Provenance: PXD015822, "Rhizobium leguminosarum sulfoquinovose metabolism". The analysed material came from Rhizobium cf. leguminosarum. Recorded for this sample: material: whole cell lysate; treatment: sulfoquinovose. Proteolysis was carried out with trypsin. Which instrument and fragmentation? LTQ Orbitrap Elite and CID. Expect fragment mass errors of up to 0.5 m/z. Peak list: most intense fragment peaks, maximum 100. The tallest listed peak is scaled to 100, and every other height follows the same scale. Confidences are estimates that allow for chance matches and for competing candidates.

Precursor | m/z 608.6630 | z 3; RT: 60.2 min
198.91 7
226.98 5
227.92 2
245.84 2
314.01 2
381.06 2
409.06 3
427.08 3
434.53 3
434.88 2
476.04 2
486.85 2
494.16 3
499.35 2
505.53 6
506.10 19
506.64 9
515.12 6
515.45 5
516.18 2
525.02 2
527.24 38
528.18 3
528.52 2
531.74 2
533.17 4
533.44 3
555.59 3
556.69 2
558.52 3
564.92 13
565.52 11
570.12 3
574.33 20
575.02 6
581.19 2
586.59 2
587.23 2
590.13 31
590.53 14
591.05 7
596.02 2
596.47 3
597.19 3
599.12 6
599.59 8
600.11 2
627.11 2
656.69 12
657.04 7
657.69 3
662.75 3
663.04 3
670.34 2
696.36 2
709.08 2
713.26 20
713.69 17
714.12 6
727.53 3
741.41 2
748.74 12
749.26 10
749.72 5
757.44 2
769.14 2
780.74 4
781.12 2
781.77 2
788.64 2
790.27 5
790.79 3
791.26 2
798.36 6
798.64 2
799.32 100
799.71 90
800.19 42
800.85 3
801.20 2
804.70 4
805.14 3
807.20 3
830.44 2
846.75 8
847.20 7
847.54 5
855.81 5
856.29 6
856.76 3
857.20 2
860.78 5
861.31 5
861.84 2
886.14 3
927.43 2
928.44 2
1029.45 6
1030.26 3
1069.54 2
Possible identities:
#1 LLTAISDIEVEQHEVK | 50%
#2 LLTAISDLEVEQHEVK | 50%
Precursor neutral mass: 1822.967 Da
What each peak is for the leading candidate:
y14++ 799.32
y12++ 713.26
y15-H2O+++ 564.92
y13++ 748.74
y11++ or b12++ 656.69
y15-H2O++ 846.75
b6+ 599.12
b2+ 226.98
b6-H2O+ 581.19